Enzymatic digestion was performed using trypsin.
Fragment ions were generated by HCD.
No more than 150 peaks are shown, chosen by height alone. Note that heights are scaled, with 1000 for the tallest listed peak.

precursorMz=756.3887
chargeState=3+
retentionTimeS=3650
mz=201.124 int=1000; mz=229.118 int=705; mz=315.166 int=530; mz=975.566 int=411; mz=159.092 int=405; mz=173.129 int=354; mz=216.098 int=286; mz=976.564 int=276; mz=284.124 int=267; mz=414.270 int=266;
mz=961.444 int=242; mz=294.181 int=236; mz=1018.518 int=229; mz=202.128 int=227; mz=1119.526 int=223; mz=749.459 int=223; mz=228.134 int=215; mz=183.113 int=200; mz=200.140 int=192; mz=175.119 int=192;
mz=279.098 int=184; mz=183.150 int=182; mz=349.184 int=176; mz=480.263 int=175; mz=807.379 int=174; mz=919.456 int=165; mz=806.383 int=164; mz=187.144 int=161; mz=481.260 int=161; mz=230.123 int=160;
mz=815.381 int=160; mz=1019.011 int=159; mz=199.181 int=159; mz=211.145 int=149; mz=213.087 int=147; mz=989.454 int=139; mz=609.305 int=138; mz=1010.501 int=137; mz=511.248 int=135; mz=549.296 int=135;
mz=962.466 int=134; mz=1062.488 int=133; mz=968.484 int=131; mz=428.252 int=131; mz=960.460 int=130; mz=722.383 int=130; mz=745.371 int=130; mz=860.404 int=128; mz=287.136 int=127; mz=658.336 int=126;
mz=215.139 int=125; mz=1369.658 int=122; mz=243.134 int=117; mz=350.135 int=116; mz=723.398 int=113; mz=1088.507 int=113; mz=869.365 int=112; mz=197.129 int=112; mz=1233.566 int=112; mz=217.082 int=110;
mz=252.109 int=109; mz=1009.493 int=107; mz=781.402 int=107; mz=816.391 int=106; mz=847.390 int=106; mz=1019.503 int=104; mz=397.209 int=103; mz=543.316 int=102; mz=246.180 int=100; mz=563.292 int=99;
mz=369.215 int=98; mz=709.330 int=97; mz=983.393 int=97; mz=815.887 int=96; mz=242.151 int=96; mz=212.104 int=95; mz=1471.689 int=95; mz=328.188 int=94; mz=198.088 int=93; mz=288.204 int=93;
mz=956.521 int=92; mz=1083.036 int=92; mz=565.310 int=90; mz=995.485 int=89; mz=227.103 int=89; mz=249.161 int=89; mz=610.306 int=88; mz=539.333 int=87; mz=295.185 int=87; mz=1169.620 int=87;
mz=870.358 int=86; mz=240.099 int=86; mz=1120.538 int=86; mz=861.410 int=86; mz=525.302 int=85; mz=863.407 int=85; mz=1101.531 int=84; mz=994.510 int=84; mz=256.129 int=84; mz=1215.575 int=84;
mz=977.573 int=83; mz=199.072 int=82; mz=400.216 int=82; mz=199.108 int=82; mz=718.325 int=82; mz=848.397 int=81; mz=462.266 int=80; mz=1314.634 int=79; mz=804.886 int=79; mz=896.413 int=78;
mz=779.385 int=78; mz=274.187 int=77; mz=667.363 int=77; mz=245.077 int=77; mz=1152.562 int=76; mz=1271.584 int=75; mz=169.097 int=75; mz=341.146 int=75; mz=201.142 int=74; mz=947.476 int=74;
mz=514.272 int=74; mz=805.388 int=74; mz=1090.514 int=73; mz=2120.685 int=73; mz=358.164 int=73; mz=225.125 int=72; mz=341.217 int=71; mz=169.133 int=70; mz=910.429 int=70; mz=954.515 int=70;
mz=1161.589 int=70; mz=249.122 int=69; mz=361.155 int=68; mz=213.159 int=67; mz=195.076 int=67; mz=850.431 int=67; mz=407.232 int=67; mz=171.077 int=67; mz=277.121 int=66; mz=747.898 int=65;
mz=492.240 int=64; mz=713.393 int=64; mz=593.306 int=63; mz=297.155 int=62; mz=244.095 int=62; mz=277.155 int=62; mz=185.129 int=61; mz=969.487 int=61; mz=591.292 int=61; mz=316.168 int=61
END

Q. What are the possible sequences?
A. SLNIPIPDALNGTTDSDEPAVK - very strong

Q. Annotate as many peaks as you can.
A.
  201.12 b2
  315.17 b3
  173.13 a2
  284.12 int PDA
  414.27 y4
  961.44 y9
  202.13 b2 iso1
  1119.53 y11
  183.11 b2-18
  806.38 y16-18^2
  815.38 y16^2
  511.25 int PDALN
  1062.49 y10
  968.48 y19-17^2
  428.25 b4
  745.37 y7
  860.40 y8
  658.34 y6
  1233.57 y12
  816.39 y16^2 iso2
  397.21 int IPDA
  543.32 y5
  246.18 y2
  709.33 y14^2
  815.89 y16^2 iso1
  1120.54 y11 iso1
  861.41 y8 iso1
  525.30 b5
  863.41 y17-17^2
  341.22 int LNI
  297.16 b3-18
  316.17 b3 iso1

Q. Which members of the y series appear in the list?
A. y2, y4, y5, y6, y7, y8, y9, y10, y11, y12, y14 and y16.

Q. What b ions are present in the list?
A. b2, b3, b4 and b5.

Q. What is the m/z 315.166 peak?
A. mz=315.166; ion=b3; description=the first 3 residues (SLN), charge 1+

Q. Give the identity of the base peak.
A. Ion: b2. m/z: 201.124. Corresponds to the first 2 residues (SL), charge 1+.